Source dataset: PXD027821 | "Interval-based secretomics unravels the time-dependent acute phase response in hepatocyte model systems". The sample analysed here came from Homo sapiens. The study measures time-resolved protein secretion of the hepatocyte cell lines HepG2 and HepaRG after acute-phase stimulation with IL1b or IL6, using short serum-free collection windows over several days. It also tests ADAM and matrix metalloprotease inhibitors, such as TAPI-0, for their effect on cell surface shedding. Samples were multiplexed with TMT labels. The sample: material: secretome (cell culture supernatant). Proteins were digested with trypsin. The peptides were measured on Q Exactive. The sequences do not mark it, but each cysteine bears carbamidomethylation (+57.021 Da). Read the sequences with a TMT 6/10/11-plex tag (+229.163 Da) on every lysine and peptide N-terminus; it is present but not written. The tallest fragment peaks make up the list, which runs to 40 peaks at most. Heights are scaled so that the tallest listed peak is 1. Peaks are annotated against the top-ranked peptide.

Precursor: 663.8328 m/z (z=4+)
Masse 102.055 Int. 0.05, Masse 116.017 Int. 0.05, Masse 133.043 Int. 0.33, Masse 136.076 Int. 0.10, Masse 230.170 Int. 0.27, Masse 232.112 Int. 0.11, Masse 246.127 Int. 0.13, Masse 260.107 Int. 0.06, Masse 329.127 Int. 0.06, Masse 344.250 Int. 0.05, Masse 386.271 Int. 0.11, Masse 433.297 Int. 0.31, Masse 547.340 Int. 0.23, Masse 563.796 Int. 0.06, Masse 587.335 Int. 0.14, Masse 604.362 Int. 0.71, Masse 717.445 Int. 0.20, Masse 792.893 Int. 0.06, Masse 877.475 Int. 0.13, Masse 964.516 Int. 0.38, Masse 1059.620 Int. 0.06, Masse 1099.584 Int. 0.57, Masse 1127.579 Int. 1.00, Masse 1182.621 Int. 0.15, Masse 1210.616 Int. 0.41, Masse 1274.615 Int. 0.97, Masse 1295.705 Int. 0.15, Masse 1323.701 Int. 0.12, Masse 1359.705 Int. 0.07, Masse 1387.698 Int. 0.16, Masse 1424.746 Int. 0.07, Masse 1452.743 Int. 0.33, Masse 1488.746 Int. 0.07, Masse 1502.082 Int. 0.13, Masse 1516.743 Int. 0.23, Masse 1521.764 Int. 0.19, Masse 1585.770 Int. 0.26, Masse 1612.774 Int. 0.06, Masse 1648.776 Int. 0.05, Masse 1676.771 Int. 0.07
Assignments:
ion	m/z
y2 +GK	433.297
y3 +N	547.340
y4 +G	604.362
y5 +L	717.445
y6 +C	877.475
b1 +R	386.271
b7	964.516
b8 +Y	1127.579
b9 +M[+15.9949]	1274.615
b10 +L	1387.698
b11 +E	1516.743
b12 +C	1676.771
y4-NH3	587.335
b9-CH4SO	1210.616
b10-CH4SO	1323.701
b11-CH4SO	1452.743
b12-CH4SO	1612.774
a8	1099.584
a10	1359.705
a11	1488.746
a12	1648.776
internal CV-CO	232.112
internal CV	260.107
imm E	102.055
imm C(cam)	133.043
imm Y	136.076
intact tag	230.170
Candidates:
- RPHETGGYM[+15.9949]LECVCLGNGK (secure)
Modifications: oxidation on M9 | Error: -0.1 ppm | Bonds covered: 12 of 18 | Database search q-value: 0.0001 | Neutral mass: 2651.302 Da